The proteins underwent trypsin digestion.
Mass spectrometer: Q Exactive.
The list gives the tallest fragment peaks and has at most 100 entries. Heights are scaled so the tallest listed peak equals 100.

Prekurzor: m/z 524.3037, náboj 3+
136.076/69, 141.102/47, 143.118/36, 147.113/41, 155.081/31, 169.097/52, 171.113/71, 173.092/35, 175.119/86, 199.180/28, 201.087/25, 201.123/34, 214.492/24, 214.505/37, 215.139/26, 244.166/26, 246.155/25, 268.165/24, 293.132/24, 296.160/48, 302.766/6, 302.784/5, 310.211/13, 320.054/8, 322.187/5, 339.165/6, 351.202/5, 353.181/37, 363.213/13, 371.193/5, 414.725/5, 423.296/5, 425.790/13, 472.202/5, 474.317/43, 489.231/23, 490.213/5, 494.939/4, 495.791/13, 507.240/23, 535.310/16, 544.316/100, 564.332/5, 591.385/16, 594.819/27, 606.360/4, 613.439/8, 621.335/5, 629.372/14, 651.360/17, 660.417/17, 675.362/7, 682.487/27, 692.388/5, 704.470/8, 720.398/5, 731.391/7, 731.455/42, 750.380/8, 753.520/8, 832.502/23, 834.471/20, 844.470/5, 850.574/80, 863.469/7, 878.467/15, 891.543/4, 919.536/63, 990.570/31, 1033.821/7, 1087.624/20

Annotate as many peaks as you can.
147.113 y1 +K; 244.166 y2 +P; 660.417 y5 +FRL; 731.455 y6 +A; 832.502 y7 +T; 919.536 y8 +S; 990.570 y9 +A; 495.791 y9^2; 1087.624 y10 +P; 544.316 y10^2; 629.372 y12^2 +GL; 201.087 b2 +EA; 371.193 b4 +LG; 535.310 y10-H2O^2; 296.160 b3-H2O; 353.181 b4-H2O; 173.092 a2; 268.165 int(GLP)

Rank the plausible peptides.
{"EALGLPASTAFRLPK": "99%"}

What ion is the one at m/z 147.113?
Ion y1 is the peak at m/z 147.113: the last residue (K), charge 1+.

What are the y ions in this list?
y1, y2, y5, y6, y7, y8, y9, y10 and y12.